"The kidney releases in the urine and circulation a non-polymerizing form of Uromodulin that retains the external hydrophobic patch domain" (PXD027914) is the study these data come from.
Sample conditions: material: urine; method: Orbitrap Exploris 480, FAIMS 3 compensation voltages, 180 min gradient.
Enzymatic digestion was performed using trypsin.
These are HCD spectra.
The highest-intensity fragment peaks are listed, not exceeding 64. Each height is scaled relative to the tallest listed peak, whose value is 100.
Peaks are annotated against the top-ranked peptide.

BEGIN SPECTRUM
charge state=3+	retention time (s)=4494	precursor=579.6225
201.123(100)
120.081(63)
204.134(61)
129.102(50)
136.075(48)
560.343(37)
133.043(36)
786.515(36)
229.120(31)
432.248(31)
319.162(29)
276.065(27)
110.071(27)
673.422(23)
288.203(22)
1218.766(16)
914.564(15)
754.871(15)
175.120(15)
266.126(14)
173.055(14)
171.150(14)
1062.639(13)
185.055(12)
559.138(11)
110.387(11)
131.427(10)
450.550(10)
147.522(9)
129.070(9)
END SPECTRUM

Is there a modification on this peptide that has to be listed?
Yes, the peptide is modified: carbamidomethylation on C5.

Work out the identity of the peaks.
| m/z | ion |
|---|---|
| 204.134 | y2 +GK |
| 319.162 | y3 +D |
| 432.248 | y4 +L |
| 560.343 | y5 +K |
| 673.422 | y6 +L |
| 786.515 | y7 +L |
| 914.564 | y8 +Q |
| 754.871 | y13(2+) |
| 229.120 | b2 +VE |
| 129.102 | y1-H2O |
| 201.123 | a2 |
| 173.055 | int GD |
| 276.065 | int DC[Carbamidomethyl] |
| 120.081 | immonium F |
| 133.043 | immonium C(cam) |

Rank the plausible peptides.
VEGDC[Carbamidomethyl]DFQLLKLDGK [almost certain]

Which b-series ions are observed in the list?
b2.

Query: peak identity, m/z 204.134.
The peak at m/z 204.134 is assigned to y2, which represents the last 2 residues (GK), charge 1+.